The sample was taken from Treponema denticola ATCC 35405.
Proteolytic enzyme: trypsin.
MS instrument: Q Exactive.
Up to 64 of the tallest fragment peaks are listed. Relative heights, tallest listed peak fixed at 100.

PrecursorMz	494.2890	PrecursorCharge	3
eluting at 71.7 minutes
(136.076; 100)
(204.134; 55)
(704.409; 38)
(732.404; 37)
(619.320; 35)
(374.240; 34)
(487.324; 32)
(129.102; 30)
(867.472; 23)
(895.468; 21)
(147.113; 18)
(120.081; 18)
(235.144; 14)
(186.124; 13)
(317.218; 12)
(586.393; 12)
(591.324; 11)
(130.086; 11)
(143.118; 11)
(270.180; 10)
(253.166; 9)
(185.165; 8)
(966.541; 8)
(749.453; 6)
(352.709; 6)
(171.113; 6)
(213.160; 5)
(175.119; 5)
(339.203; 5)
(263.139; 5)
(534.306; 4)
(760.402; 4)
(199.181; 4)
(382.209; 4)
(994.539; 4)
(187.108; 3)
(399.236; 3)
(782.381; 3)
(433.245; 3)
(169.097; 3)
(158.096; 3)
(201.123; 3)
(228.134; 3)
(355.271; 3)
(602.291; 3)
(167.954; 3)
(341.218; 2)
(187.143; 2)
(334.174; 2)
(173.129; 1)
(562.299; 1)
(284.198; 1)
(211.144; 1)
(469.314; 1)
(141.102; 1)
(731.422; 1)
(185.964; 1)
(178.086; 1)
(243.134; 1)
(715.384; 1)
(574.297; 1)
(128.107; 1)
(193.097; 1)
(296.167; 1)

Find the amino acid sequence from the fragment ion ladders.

Charge 3+ and m/z 494.2890 put the neutral mass of the precursor at 1479.845 Da.

y ions read from the C-terminal end; the starting point is water plus a proton (19.018):
y1 147.113: +128.095 = K
y2 204.134: +57.021 = G
y3 317.218: +113.084 = L/I
y4 374.240: +57.022 = G
y5 487.324: +113.084 = L/I
y6 586.393: +99.069 = V
y7 749.453: +163.060 = Y
Mass difference, last y ion to MH+: 731.40 = an unassigned stretch

Reading the b ions from the N-terminus, with a proton (1.007) as the start:
b? 399.236: +398.229 = an unassigned stretch
b? 562.299: +163.063 = Y
b? 619.320: +57.021 = G
b? 732.404: +113.084 = L/I
b? 895.468: +163.064 = Y
b? 994.539: +99.071 = V

These steps get as far as [gap 398.229]YGLYVLGLGK, leaving the gaps open. I and L are not distinguished.

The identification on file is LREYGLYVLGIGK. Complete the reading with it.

LRE weighs 398.228, for the gap of 398.229.
Calculated mass 1479.845 Da; observed 1479.845 Da.

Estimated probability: 0.99
What each peak is: 129.102 y1-H2O; 130.086 y1-NH3; 136.076 immonium Y; 143.118 int. GL-CO; 147.113 y1; 171.113 int. GL; 185.165 int. VL-CO; 186.124 y2-H2O; 187.108 y2-NH3; 204.134 y2; 213.160 int. VL; 228.134 int. GIG; 235.144 int. YV-CO; 253.166 b2-NH3; 263.139 int. YV; 270.180 int. VLG; 284.198 int. LGI; 317.218 y3; 334.174 int. YGL; 341.218 int. LGIG; 374.240 y4; 382.209 b3-NH3; 399.236 b3; 433.245 int. GLYV; 487.324 y5; 534.306 a4; 562.299 b4; 586.393 y6; 591.324 a5; 602.291 b5-NH3; 619.320 b5; 704.409 a6; 715.384 b6-NH3; 732.404 b6; 749.453 y7; 867.472 a7; 895.468 b7; 966.541 a8; 994.539 b8